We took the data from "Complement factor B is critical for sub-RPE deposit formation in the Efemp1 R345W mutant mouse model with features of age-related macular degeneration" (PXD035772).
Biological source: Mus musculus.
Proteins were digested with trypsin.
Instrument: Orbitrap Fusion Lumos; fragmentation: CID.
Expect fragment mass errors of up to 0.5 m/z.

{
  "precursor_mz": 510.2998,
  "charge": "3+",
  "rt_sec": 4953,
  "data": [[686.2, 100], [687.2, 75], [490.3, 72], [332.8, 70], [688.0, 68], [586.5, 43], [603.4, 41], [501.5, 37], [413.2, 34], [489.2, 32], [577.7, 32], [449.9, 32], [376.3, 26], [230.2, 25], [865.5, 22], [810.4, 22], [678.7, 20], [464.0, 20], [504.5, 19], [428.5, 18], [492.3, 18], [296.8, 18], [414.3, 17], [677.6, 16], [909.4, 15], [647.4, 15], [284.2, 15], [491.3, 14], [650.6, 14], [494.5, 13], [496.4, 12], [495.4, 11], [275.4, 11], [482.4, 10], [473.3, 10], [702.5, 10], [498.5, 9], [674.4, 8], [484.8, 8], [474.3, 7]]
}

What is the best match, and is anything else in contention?
[+229.1629]-YRDYVINK[+229.1629] - very strong, 99%

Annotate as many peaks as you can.
b2++ 275.4, b3++ 332.8, y1 376.3, b5++ 464.0, y2-NH3 473.3, y2 490.3, y2 M+1 491.3, precursor-H2O+++ 504.5, b7++ 577.7, y3 603.4, b3-NH3 647.4, y4 702.5, y5 865.5

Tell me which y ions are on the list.
y1, y2, y3, y4 and y5.

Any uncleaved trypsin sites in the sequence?
Missed after R2; count 1.

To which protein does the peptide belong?
Plasma kallikrein (Klkb1, P26262), residues 552 to 559.

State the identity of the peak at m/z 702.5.
At m/z 702.5: y4, corresponding to the last 4 residues (VINK), charge 1+.